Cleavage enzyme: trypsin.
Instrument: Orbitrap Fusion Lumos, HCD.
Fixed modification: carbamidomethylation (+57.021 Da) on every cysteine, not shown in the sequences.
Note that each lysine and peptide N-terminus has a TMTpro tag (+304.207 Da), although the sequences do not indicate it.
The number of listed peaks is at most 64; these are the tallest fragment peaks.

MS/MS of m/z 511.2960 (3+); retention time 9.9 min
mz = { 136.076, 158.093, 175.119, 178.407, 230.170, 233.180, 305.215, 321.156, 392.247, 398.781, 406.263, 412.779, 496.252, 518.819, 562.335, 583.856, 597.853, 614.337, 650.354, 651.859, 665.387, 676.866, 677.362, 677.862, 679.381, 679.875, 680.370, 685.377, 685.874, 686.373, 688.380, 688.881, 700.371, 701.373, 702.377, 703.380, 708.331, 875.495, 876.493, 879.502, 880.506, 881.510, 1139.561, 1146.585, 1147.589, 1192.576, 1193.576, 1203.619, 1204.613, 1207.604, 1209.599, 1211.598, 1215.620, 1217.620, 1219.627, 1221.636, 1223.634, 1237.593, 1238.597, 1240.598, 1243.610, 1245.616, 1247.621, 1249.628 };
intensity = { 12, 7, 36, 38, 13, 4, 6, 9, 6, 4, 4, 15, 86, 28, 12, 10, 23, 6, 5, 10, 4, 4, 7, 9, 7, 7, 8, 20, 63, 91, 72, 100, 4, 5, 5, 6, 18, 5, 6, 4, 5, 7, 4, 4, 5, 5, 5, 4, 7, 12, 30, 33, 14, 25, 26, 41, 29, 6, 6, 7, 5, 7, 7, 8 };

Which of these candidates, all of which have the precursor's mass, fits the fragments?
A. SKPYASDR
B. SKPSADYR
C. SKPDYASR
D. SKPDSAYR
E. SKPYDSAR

D, i.e. SKPDSAYR. Per candidate, the matched b and y ions number 5 for A, 6 for B, 7 for C, 9 for D and 5 for E.

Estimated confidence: 99%
Assigned peaks:
| m/z | ion |
|---|---|
| 175.119 | y1 |
| 496.252 | y4 |
| 708.331 | y6 |
| 392.247 | b1 |
| 412.779 | b2^2 |
| 518.819 | b4^2 |
| 562.335 | b5^2 |
| 597.853 | b6^2 |
| 679.381 | b7^2 |
| 158.093 | y1-17 |
| 321.156 | y2-17 |
| 136.076 | Imm-Y |
| 305.215 | cleaved tag |